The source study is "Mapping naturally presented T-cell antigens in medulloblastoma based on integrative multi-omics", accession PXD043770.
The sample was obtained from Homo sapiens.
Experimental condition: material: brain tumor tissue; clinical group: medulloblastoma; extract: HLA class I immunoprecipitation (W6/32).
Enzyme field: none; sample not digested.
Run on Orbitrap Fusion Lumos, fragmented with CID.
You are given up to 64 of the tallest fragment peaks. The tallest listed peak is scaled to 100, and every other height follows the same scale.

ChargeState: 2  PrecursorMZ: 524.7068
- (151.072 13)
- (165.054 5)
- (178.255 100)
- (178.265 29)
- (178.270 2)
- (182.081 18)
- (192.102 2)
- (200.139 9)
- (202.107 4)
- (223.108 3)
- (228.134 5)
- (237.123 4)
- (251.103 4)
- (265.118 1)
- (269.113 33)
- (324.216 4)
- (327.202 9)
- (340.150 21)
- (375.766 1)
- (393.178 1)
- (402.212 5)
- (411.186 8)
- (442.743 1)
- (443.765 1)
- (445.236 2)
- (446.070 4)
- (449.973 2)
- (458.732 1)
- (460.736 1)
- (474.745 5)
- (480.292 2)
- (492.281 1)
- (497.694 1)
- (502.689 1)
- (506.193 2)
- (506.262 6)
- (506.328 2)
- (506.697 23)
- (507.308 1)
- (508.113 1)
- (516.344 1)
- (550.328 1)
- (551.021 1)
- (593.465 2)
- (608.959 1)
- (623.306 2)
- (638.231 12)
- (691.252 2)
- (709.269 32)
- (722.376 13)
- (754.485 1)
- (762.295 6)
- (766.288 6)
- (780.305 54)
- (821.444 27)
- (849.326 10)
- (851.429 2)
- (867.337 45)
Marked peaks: 182.081 -> y1, 269.113 -> y2, 340.150 -> y3, 411.186 -> y4, 265.118 -> b2, 638.231 -> b5, 709.269 -> b6, 780.305 -> b7, 867.337 -> b8, 251.103 -> y2-H2O, 393.178 -> y4-H2O, 766.288 -> y7-H2O, 691.252 -> b6-H2O, 762.295 -> b7-H2O, 849.326 -> b8-H2O, 237.123 -> a2
Shortlist:
- YTEEDAASY 0.99
Molecular formula: C45H61N9O20 | Calculated mass: 1047.4033 Da | Error: -4.0 ppm | Share of listed intensity explained: 46% | Bond coverage: 5 of 8 | Organism: Homo sapiens | Precursor neutral mass: 1047.399 Da | Residues whose order the peaks leave open: Y1-T2, E3-D5